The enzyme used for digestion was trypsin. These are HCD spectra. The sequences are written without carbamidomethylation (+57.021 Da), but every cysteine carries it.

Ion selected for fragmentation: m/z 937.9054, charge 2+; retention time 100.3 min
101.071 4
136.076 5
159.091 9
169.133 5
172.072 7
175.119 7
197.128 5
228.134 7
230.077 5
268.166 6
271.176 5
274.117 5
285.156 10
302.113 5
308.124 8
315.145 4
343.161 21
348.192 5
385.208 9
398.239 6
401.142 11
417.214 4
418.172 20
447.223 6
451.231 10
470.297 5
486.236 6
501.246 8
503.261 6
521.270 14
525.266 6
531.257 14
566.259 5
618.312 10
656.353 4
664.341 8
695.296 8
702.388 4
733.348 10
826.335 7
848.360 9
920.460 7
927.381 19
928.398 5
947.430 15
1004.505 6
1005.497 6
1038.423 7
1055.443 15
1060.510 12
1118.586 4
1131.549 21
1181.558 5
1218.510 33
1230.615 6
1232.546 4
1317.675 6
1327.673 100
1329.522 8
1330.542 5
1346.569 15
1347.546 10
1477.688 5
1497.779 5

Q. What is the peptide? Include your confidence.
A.
- LNDWQYQTMEDFER - 0.99

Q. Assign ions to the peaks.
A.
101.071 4 imm. Q
136.076 5 imm. Y
159.091 9 imm. W
169.133 5 ?
172.072 7 ?
175.119 7 y1
197.128 5 ?
228.134 7 b2
230.077 5 ?
268.166 6 ?
271.176 5 ?
274.117 5 ?
285.156 10 ?
302.113 5 ?
308.124 8 ?
315.145 4 ?
343.161 21 b3
348.192 5 ?
385.208 9 ?
398.239 6 ?
401.142 11 ?
417.214 4 ?
418.172 20 ?
447.223 6 ?
451.231 10 y3
470.297 5 ?
486.236 6 ?
501.246 8 ?
503.261 6 ?
521.270 14 ?
525.266 6 ?
531.257 14 ?
566.259 5 y4
618.312 10 ?
656.353 4 ?
664.341 8 ?
695.296 8 y5
702.388 4 ?
733.348 10 ?
826.335 7 y6
848.360 9 ?
920.460 7 ?
927.381 19 y7
928.398 5 ?
947.430 15 ?
1004.505 6 ?
1005.497 6 ?
1038.423 7 y8-NH3
1055.443 15 y8
1060.510 12 ?
1118.586 4 ?
1131.549 21 ?
1181.558 5 ?
1218.510 33 y9
1230.615 6 ?
1232.546 4 ?
1317.675 6 ?
1327.673 100 ?
1329.522 8 y10-NH3
1330.542 5 ?
1346.569 15 y10
1347.546 10 ?
1477.688 5 ?
1497.779 5 ?

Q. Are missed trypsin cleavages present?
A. No site was missed.

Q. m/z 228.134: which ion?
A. The signal at m/z 228.134 is annotated b2: the first 2 residues (LN), charge 1+.

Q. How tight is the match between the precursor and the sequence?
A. Calculated m/z: 937.9043; error: +1.1 ppm.

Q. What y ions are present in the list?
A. y1, y3, y4, y5, y6, y7, y8, y9 and y10.